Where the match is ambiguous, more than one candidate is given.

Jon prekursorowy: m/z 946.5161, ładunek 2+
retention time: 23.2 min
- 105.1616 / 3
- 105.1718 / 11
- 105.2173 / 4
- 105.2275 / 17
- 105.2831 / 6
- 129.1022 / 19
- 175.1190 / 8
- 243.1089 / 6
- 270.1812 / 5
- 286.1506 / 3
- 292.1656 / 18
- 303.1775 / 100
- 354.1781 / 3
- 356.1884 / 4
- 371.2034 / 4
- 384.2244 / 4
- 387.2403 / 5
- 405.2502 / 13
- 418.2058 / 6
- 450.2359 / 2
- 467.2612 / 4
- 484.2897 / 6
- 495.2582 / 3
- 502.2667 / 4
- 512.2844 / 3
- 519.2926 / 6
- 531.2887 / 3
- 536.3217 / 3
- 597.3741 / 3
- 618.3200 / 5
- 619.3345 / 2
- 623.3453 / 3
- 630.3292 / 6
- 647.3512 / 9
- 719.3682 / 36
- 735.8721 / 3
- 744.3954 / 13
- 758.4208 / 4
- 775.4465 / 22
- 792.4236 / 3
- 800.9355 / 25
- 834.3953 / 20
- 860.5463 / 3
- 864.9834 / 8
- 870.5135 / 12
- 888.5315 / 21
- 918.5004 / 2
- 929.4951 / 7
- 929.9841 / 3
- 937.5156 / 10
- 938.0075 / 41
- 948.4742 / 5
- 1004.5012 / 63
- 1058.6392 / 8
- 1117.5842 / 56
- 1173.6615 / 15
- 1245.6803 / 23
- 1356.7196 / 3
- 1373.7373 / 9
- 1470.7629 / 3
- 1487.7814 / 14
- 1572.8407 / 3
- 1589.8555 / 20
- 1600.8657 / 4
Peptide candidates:
* YKINQKLGLDTSLDQR (near certain, 99%)
Mods: none; Formula: C82H138N24O27; Calculated monoisotopic mass: 1891.0163 Da; Matched intensity: 85%; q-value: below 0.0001; Protein match: DNA-directed RNA polymerase subunit beta (rpoB, B2UQY2); Taxon: Akkermansia muciniphila; Observed mass: 1891.018 Da; Order not fixed by the main ion series: G8-L9
What each peak is: 303.1775 y2; 1004.5012 y9; 1117.5842 y10; 938.0075 p-17^2+; 719.3682 y6; 800.9355 y14^2+; 1245.6803 y11; 775.4465 b6; 888.5315 b7; 1589.8555 b14; 834.3953 y7; 292.1656 b2; 1173.6615 b10; 1487.7814 y13; 405.2502 b3; 744.3954 y13^2+; 870.5135 b7-18; 937.5156 p-18^2+; 647.3512 b5; 1373.7373 y12; 864.9834 y15^2+; 175.1190 y1; 1058.6392 b9; 519.2926 b4; 243.1089 int(NQ); 418.2058 y3; 630.3292 b5-17; 484.2897 int(KINQ); 387.2403 b3-18; 618.3200 y5; 758.4208 b6-17; 371.2034 int(NQK); 502.2667 b4-17; 1600.8657 y14; 623.3453 y11^2+; 531.2887 y4; 1470.7629 y13-17; 1572.8407 b14-17; 792.4236 y14-17^2+; 286.1506 y2-17; 1356.7196 y12-17

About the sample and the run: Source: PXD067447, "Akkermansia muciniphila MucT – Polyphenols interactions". The sample was taken from Akkermansia muciniphila ATCC BAA-835. The peptides result from digestion with trypsin. Spectra were acquired by HCD fragmentation; the instrument was Orbitrap Exploris 480.